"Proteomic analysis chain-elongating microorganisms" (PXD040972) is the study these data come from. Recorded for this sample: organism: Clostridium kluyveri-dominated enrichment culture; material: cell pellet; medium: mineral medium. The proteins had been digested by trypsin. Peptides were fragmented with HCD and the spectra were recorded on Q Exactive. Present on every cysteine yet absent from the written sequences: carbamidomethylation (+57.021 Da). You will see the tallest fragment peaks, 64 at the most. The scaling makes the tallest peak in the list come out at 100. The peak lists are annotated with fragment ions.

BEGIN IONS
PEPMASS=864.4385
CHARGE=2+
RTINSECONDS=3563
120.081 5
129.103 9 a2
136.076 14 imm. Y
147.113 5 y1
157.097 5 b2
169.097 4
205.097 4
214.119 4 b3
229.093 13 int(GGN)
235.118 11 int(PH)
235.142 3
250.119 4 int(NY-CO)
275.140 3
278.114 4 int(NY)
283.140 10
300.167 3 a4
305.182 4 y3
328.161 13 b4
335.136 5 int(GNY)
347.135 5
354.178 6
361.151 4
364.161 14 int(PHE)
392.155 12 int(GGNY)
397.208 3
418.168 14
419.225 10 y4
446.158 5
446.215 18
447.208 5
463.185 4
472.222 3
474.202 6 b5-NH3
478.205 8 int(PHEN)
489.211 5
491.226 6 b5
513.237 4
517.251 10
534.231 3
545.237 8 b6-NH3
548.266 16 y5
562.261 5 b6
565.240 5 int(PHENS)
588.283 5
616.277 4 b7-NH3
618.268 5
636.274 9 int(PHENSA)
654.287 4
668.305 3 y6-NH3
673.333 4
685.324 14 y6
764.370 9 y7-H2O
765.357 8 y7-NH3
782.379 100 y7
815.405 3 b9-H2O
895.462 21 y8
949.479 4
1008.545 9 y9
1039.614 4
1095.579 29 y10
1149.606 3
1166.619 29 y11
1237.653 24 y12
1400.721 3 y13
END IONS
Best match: VGGNYAASLLPHENSAK 0.99
Residues whose order the peaks leave open: V1-G2, S15-A16